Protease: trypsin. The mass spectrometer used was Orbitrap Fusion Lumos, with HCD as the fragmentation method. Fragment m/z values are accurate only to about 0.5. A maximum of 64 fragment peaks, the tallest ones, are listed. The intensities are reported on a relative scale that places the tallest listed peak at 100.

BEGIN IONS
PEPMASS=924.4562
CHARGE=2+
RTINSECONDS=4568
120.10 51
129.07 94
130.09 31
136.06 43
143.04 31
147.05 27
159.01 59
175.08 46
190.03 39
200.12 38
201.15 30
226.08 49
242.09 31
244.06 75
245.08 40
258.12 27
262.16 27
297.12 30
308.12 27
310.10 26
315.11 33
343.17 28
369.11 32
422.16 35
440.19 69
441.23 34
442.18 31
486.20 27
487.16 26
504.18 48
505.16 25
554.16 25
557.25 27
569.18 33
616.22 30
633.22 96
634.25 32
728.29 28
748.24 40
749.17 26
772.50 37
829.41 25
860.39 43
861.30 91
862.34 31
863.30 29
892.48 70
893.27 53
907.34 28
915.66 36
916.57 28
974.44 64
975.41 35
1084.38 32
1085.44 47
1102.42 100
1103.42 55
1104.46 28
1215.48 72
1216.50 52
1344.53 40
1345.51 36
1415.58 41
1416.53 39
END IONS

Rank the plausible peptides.
[Acetyl]-M[Oxidation]DKAEIQILDEELSR
Estimated confidence: 0.99

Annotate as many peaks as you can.
175.08 y1, 190.03 b1, 262.16 y2, 486.20 y4-H2O or b4-H2O, 504.18 y4, 616.22 y5-NH3 or b5-NH3, 633.22 y5, 634.25 y5 isotope, 728.29 b6-H2O, 748.24 y6, 772.50 y13++, 861.30 y7, 862.34 y7 isotope, 915.66 prec-H2O++, 974.44 y8, 975.41 y8 isotope, 1102.42 y9, 1103.42 y9 isotope, 1215.48 y10 or b10, 1344.53 y11 or b11, 1415.58 y12, 1416.53 y12 isotope

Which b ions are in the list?
b1.

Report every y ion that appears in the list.
y1, y2, y4, y5, y6, y7, y8, y9, y12 and y13.